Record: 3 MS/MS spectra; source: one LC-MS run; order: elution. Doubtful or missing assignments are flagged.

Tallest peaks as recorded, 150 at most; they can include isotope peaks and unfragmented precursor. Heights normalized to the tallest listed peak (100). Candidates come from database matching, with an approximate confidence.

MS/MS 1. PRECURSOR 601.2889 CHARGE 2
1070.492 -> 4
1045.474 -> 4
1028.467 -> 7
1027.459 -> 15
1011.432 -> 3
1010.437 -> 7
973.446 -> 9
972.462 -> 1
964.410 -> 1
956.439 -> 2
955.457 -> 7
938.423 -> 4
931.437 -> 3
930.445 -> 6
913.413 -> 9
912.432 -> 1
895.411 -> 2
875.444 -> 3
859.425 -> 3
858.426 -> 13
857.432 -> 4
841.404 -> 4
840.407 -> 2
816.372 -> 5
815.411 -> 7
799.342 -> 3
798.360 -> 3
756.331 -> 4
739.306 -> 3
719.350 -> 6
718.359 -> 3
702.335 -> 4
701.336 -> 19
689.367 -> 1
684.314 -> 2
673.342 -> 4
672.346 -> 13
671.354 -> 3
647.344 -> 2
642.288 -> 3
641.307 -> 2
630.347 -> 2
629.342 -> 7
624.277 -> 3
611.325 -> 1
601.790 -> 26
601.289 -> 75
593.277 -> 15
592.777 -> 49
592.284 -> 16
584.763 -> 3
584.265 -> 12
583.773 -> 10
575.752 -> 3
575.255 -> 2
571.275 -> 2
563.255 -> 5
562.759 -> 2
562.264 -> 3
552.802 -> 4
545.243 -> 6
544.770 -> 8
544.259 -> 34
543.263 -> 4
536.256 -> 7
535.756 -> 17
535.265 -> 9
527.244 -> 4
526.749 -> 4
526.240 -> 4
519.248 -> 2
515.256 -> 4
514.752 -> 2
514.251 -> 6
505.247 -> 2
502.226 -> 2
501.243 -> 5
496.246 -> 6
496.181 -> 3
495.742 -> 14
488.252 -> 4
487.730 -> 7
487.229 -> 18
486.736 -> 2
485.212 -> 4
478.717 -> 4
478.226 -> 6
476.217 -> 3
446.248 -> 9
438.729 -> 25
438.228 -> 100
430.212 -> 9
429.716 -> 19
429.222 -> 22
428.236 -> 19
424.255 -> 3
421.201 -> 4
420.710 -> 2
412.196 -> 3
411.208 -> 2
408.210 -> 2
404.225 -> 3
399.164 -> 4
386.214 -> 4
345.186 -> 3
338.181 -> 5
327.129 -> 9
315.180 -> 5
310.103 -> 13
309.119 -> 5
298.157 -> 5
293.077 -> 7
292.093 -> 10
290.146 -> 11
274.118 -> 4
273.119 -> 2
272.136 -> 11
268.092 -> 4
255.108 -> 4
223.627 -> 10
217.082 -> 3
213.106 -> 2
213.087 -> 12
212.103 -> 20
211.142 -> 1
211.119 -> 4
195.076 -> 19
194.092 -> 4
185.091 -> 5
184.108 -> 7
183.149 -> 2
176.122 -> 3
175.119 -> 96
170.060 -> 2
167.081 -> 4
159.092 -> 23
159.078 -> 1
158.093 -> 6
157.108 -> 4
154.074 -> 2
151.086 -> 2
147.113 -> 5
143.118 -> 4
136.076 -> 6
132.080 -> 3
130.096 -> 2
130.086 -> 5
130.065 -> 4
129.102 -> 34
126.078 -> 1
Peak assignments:
m/z 438.228: y6^2
m/z 175.119: y1
m/z 601.289: precursor^2
m/z 592.777: precursor-17^2
m/z 601.790: precursor^2 M+1
m/z 438.729: y6^2 M+1
m/z 159.092: imm(W)
m/z 429.222: y3-17
m/z 212.103: b2
m/z 429.716: y6-17^2
m/z 428.236: y3-18
m/z 195.076: b2-17
m/z 487.229: y7-17^2
m/z 535.756: y8-17^2
m/z 592.284: precursor-18^2
m/z 1027.459: b8
m/z 593.277: precursor-17^2 M+1
m/z 495.742: y7^2
m/z 858.426: y6-17
m/z 310.103: b3-17
m/z 672.346: y5-17
m/z 213.087: int(PD)
m/z 272.136: y2-18
m/z 290.146: y2
m/z 973.446: y7-17
m/z 327.129: b3
m/z 446.248: y3
m/z 535.265: y8-18^2
m/z 536.256: y8-17^2 M+1
m/z 1010.437: b8-17
m/z 1028.467: b8 M+1
m/z 184.108: a2
m/z 487.730: y7-17^2 M+1
m/z 158.093: y1-17
m/z 496.246: y7^2 M+1
m/z 315.180: int(WK)
m/z 309.119: b3-18
m/z 185.091: int(PD-28)
m/z 157.108: y1-18
m/z 194.092: b2-18
m/z 543.263: y4-18
m/z 515.256: int(KDRD)
m/z 756.331: b6
m/z 1070.492: y8-17
m/z 399.164: int(PDW)
m/z 857.432: y6-18
m/z 739.306: b6-17
m/z 642.288: int(PDWKD)
m/z 624.277: b5-17
m/z 176.122: y1 M+1
m/z 859.425: y6-17 M+1
m/z 1011.432: b8-17 M+1
m/z 671.354: y5-18
m/z 875.444: y6
m/z 345.186: y5^2
m/z 496.181: b4-17
m/z 273.119: y2-17
m/z 486.736: y7-18^2
m/z 895.411: b7-17
m/z 641.307: b5
m/z 213.106: b2 M+1
m/z 972.462: y7-18
m/z 912.432: b7
m/z 689.367: y5
Possible identities: {"NPDWKDRDR": "98%"}
Theoretical neutral mass: 1200.5636 Da
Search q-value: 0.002
Organism: Treponema denticola
Measured neutral mass: 1200.563 Da

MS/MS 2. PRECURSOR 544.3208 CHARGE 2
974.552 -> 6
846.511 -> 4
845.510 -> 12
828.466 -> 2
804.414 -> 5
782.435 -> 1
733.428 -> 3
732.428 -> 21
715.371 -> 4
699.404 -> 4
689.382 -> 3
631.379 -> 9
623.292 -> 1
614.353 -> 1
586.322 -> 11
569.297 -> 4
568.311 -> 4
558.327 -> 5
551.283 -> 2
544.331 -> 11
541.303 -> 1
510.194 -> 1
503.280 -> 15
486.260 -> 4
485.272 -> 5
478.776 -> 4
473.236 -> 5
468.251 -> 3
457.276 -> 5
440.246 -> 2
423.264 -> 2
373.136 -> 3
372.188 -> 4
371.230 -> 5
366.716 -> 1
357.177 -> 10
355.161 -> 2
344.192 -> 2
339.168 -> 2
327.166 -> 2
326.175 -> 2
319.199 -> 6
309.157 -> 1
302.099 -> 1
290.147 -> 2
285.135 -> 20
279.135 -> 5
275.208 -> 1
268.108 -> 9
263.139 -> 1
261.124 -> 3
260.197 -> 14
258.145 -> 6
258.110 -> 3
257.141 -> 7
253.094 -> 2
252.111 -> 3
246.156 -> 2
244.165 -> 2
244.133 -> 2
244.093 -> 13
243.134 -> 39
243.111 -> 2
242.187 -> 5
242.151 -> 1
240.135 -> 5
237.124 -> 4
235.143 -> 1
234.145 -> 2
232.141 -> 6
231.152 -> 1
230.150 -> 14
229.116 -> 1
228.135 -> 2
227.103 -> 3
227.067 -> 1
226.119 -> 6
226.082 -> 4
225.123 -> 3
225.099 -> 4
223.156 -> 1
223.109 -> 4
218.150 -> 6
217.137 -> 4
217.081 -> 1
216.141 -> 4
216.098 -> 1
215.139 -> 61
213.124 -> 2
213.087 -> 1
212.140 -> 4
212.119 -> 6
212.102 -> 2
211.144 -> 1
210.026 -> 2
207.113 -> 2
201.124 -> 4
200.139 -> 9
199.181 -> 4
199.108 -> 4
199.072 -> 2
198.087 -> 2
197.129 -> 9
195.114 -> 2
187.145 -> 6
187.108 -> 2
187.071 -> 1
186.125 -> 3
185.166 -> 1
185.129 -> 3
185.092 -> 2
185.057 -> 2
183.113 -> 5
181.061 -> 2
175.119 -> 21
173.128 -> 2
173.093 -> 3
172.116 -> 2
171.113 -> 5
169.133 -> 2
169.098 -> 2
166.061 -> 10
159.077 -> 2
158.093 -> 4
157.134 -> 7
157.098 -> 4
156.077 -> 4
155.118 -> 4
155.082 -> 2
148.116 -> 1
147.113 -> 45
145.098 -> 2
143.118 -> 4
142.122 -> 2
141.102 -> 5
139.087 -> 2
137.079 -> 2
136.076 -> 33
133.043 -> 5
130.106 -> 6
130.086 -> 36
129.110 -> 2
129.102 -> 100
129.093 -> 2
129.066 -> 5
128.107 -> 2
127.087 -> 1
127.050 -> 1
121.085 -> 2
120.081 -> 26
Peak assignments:
m/z 129.102: y1-18
m/z 215.139: a2
m/z 147.113: y1
m/z 243.134: b2
m/z 130.086: y1-17
m/z 732.428: y6
m/z 503.280: y4
m/z 260.197: y2
m/z 845.510: y7
m/z 357.177: int(NEI)
m/z 631.379: y5
m/z 974.552: y8
m/z 130.106: y1-18 M+1
m/z 485.272: y4-18
m/z 473.236: int(TKNE)
m/z 371.230: y3-18
m/z 242.187: y2-18
m/z 457.276: int(ITKN)
m/z 372.188: int(KNE)
m/z 478.776: y8-18^2
m/z 486.260: y4-17
m/z 699.404: b6
m/z 216.141: a2 M+1
m/z 846.511: y7 M+1
m/z 225.123: b2-18
m/z 733.428: y6 M+1
m/z 339.168: int(NEI-18)
m/z 423.264: y7^2
m/z 344.192: int(TKN)
m/z 366.716: y6^2
m/z 148.116: y1 M+1
m/z 614.353: y5-17
Possible identities: {"IEITKNEIK": "99%"}
Theoretical neutral mass: 1086.6285 Da
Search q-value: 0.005
Organism: Treponema denticola
Measured neutral mass: 1086.627 Da

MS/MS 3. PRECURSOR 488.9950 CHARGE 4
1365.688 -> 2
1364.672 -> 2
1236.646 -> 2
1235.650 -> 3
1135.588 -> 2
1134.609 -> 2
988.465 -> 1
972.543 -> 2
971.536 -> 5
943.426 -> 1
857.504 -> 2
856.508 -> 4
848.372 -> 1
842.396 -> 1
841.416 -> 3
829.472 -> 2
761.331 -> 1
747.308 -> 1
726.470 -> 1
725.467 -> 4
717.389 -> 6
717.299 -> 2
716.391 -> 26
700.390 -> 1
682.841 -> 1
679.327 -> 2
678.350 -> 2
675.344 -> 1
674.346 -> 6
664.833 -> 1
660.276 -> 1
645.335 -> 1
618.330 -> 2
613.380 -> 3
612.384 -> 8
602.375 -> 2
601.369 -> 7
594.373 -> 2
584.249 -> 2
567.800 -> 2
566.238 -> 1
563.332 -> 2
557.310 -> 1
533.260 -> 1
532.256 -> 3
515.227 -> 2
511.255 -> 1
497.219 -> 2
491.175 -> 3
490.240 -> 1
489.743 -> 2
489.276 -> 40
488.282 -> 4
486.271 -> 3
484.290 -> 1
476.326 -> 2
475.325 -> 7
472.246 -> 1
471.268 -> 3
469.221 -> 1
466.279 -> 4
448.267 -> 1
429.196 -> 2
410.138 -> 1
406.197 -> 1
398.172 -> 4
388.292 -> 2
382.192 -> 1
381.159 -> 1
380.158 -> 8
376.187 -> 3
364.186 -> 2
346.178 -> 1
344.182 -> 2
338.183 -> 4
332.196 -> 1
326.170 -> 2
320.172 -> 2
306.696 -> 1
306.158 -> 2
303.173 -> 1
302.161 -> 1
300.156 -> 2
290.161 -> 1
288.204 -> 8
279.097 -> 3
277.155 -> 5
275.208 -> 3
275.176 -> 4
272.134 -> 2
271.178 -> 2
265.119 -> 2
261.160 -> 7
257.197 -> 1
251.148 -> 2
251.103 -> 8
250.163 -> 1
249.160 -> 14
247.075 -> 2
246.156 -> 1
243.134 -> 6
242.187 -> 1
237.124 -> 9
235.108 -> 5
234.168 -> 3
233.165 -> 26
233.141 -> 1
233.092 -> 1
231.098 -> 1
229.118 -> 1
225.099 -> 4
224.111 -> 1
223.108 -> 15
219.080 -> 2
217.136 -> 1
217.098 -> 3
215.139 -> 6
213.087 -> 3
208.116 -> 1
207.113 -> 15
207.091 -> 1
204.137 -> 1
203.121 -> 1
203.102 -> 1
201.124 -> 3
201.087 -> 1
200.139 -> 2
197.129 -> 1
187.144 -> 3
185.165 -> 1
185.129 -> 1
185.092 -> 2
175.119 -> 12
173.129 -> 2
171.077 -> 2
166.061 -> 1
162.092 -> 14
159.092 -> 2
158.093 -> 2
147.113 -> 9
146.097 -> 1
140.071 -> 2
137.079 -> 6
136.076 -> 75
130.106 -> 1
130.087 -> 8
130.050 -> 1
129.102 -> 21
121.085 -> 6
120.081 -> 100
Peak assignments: nothing assigned
Possible identities: not identified
Measured neutral mass: 1951.951 Da

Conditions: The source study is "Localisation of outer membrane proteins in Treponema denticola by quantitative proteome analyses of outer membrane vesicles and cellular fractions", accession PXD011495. Taxonomy: Treponema denticola ATCC 35405. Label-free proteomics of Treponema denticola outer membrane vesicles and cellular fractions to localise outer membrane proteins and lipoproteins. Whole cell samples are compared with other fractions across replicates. Experimental condition: strain: ATCC 35405. Proteins were proteolysed with trypsin. Mass spectrometer: Q Exactive. Fragmentation method: HCD.